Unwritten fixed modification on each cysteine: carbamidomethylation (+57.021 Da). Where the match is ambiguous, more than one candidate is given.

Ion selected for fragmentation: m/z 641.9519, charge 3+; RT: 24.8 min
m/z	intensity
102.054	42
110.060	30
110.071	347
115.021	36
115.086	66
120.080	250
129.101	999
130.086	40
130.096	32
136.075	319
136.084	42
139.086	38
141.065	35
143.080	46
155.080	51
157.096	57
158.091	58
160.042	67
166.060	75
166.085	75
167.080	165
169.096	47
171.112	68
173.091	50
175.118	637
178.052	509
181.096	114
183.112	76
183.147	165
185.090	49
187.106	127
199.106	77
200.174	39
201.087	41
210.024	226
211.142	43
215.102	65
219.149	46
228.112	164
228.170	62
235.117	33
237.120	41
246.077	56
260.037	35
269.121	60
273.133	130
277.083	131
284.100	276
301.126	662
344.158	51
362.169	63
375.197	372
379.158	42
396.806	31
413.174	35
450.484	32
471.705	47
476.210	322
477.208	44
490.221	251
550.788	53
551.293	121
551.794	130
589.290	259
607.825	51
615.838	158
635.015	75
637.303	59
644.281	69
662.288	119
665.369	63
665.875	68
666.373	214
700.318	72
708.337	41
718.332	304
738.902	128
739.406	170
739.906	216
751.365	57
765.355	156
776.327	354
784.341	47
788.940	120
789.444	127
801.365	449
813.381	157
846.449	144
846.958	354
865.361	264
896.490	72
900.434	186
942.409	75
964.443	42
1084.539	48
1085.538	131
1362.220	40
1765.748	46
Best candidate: YHPTYNPSVM[+15.9949]EVDAER
Est. probability: 99%
Modified residues: oxidation on M10 | Formula: C83H122N22O29S | Bond coverage: 10 of 15 | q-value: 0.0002 | Source protein: Small ribosomal subunit protein bS16 (rpsP, O69879) | Protein positions: 40-55 | Protein's organism: Streptomyces coelicolor | Neutral mass: 1922.834 Da | Residues whose order the peaks leave open: Y1-H2, P3-Y5, P7-S8, A14-E15
Peak labels: 301.126 (b(2)+) | 175.118 (y(1)+) | 801.365 (y(7)-CH4SO+) | 375.197 (y(3)+) | 776.327 (b(6)+) | 110.071 (imm. H) | 476.210 (internal-PTYN) | 136.075 (imm. Y) | 718.332 (y(6)+) | 865.361 (y(7)+) | 589.290 (y(5)+) | 490.221 (y(4)+) | 900.434 (y(8)-CH4SO+) | 273.133 (a(2)+) | 662.288 (b(5)+) | 942.409 (b(8)-H2O+) | 700.318 (y(6)-H2O+) | 644.281 (b(5)-H2O+) | 362.169 (internal-PTY) | 158.091 (y(1)-NH3+) | 344.158 (internal-PTY-H2O) | 471.705 (b(8)-H2O++) | 964.443 (y(8)+) | 379.158 (internal-TYN) | 102.054 (imm. E)

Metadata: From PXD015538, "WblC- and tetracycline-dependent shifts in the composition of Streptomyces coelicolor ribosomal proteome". The biological material was derived from Streptomyces coelicolor A3(2). Digestion was done with trypsin. Acquisition: HCD on Q Exactive.